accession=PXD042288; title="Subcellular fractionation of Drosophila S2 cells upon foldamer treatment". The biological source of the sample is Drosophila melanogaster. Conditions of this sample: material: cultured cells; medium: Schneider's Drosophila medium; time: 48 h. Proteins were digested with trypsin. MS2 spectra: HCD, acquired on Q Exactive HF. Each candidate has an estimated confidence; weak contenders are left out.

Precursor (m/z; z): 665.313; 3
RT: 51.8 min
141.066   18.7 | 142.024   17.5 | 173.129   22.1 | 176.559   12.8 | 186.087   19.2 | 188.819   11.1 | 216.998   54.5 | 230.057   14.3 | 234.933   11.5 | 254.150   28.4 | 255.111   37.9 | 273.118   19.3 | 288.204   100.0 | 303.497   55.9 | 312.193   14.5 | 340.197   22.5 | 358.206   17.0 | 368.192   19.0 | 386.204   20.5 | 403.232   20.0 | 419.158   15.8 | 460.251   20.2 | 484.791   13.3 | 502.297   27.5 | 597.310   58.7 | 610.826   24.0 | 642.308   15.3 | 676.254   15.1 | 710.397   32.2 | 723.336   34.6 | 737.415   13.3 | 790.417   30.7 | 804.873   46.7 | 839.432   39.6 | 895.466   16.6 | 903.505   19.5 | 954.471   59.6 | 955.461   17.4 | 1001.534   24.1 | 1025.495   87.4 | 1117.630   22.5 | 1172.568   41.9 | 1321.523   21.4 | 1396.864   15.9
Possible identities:
  GGASIYGSEFADELHGDLR | very high, 99%
Mods: none
Chemical formula: C86H128N24O31
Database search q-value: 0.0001
Species: Drosophila melanogaster
Observed mass: 1992.917 Da
Assigned peaks:
* 186.087 = b3+
* 255.111 = b4-H2O+
* 273.118 = b4+
* 288.204 = y2+
* 358.206 = a5+
* 368.192 = b5-H2O+
* 386.204 = b5+
* 403.232 = y3+
* 460.251 = y4+
* 597.310 = y5+
* 642.308 = y11-H2O++
* 710.397 = y6+
* 723.336 = y13++
* 804.873 = y14++
* 839.432 = y7+
* 954.471 = y8+
* 1025.495 = y9+
* 1172.568 = y10+